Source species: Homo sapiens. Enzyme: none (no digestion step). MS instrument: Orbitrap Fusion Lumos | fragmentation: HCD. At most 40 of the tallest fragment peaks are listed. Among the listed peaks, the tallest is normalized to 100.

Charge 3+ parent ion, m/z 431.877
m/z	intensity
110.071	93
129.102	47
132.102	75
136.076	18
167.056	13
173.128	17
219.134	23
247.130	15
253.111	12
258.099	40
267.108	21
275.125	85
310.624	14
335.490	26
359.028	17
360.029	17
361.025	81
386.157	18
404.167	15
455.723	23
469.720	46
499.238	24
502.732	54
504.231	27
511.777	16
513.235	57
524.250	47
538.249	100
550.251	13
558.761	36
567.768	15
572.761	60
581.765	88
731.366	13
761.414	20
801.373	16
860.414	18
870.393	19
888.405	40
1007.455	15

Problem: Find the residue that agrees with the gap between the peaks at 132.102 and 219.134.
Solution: It works out to 87.032, which fits serine (S) (residue mass 87.032).

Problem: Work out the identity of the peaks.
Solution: [(132.102, "y1"), (219.134, "y2"), (761.414, "y7"), (275.125, "b2"), (404.167, "b3"), (267.108, "b4²⁺"), (310.624, "b5²⁺"), (502.732, "b8²⁺"), (538.249, "b9²⁺"), (581.765, "b10²⁺"), (386.157, "b3-H2O"), (572.761, "b10-H2O²⁺"), (247.130, "a2"), (110.071, "immonium H")]

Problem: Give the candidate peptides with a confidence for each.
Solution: HHEESVREASL, near certain